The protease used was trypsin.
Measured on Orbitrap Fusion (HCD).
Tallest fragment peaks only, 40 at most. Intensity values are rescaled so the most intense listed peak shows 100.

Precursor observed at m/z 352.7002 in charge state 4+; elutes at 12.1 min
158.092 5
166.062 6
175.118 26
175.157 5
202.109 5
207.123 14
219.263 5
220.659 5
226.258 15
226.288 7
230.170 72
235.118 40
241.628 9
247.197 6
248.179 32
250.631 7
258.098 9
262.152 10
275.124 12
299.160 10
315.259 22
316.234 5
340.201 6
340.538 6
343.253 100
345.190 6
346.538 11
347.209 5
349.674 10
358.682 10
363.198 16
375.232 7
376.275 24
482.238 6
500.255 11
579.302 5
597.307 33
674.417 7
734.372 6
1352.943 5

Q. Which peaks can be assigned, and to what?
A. y1 at 175.118; y2 at 262.152; y3 at 363.198; y4 at 500.255; y4²⁺ at 250.631; y5 at 597.307; y5²⁺ at 299.160; y6 at 734.372; b1 at 343.253; b4 at 674.417; y1-NH3 at 158.092; y3-H2O at 345.190; y4-H2O at 482.238; y4-H2O²⁺ at 241.628; y5-H2O at 579.302; y6-H2O²⁺ at 358.682; a1 at 315.259; int PH-CO at 207.123; int PH at 235.118; int HH at 275.124; cleaved tag at 230.170

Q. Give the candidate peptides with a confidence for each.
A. [TMT6plex]-IPPHHPHTSR (very strong, 99%)